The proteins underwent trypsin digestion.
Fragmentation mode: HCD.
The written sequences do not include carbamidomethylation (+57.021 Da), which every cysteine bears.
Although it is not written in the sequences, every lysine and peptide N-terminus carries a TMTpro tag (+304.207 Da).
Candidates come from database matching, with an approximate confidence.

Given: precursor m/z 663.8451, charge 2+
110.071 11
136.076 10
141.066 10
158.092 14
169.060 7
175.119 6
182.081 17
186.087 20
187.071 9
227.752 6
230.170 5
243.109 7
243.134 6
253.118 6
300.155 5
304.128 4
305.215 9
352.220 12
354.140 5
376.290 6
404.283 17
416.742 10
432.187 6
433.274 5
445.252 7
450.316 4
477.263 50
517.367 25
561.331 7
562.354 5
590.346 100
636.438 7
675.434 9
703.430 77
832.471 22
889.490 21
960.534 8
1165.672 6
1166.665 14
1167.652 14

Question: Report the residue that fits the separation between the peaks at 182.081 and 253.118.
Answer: The spacing comes out at 71.037. That corresponds to alanine (A), residue mass 71.037.

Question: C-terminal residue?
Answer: Y, tyrosine.

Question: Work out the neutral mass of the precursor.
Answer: 1325.676 Da, i.e. (m/z − 1.00728) × 2.

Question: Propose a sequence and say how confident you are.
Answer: GDLLEGANAY [very strong]

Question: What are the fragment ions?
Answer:
136.076  immonium Y
158.092  int(AN-CO)
169.060  int(EG-H2O)
182.081  y1
186.087  int(AN)
187.071  int(EG)
243.109  int(GAN)
243.134  int(LE)
253.118  y2
300.155  int(LEG)
305.215  tag ion
477.263  b2
562.354  a3
590.346  b3
675.434  a4
703.430  b4
832.471  b5
889.490  b6
960.534  b7

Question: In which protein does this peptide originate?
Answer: Ubiquitin carboxyl-terminal hydrolase 9X (USP9X, Q93008), residues 1760 to 1769; it is shared, with other genes numbering 1.